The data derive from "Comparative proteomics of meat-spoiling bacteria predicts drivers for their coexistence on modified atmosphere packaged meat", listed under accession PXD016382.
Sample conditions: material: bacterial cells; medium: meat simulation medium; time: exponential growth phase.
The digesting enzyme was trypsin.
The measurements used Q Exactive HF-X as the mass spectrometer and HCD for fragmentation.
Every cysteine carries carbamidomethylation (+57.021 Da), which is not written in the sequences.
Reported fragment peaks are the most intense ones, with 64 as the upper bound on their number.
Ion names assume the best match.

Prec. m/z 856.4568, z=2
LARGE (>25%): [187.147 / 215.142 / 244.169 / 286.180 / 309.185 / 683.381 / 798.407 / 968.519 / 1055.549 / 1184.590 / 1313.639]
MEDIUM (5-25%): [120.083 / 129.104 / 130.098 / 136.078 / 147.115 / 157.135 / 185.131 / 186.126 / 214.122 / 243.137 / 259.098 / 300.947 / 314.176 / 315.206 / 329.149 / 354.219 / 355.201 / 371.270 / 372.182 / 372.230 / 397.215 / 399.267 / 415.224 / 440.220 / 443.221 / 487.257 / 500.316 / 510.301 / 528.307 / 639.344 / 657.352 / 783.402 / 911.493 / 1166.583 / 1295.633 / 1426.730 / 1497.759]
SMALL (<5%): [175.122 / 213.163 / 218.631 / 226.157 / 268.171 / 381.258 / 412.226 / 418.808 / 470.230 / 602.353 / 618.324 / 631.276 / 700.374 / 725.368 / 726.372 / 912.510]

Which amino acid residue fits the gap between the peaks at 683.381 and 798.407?
The spacing of 115.026 matches aspartate (D), whose residue mass is 115.027.

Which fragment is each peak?
129.104: y1-H2O, 147.115: y1, 157.135: IA-CO internal, 185.131: IA internal, 187.147: a2, 215.142: b2, 226.157: y2-H2O, 243.137: LE internal, 244.169: y2, 259.098: EE internal, 268.171: b3-H2O, 286.180: b3, 314.176: ALE internal, 354.219: y3-H2O, 355.201: y3-NH3, 371.270: a4, 372.182: LEE internal, 372.230: y3, 381.258: b4-H2O, 399.267: b4, 440.220: PVDQ internal, 443.221: ALEE internal, 470.230: y4-NH3, 487.257: y4, 500.316: a5, 510.301: b5-H2O, 528.307: b5, 639.344: b6-H2O, 657.352: b6, 683.381: y6, 726.372: b7-H2O, 783.402: b8-H2O, 798.407: y7, 911.493: y8, 968.519: y9, 1055.549: y10, 1166.583: y11-H2O, 1184.590: y11, 1295.633: y12-H2O, 1313.639: y12, 1426.730: y13, 1497.759: y14

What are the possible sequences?
TIALEESGIDPVDQPK
Estimated confidence: 99%

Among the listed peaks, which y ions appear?
y1, y2, y3, y4, y6, y7, y8, y9, y10, y11, y12, y13 and y14.

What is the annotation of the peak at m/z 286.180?
Peak at m/z 286.180, assigned b3: the first 3 residues (TIA), charge 1+.